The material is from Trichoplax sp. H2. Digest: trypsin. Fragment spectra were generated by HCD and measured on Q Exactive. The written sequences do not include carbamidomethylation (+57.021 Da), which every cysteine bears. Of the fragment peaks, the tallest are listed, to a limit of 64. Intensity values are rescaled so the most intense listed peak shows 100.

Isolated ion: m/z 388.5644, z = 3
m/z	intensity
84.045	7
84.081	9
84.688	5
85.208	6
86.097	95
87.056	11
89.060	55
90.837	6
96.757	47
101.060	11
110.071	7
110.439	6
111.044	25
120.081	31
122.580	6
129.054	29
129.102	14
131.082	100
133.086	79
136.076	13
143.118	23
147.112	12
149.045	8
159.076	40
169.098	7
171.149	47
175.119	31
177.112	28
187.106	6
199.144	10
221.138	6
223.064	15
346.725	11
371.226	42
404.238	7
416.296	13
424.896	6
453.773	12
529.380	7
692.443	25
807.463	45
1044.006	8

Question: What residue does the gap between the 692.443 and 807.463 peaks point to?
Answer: It works out to 115.020, which fits aspartate (D) (residue mass 115.027).

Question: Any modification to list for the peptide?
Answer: None to report.

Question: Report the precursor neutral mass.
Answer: A neutral mass of 1162.671 Da follows from (m/z − 1.00728) × 3.

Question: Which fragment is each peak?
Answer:
y1: 175.119
y3: 416.296
y4: 529.380
y5: 692.443
y5^2: 346.725
y6: 807.463
y6^2: 404.238
y7^2: 453.773
b2: 159.076
a2: 131.082
internal-VV-28: 171.149
internal-VV: 199.144
Imm-K-17: 84.081
Imm-L/I: 86.097
Imm-Y: 136.076

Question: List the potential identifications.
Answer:
1. SAVVDYILKR (prob. 0.99)

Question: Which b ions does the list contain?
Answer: b2.

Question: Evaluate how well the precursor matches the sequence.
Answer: Error +0.3 ppm vs. calculated m/z 388.5643.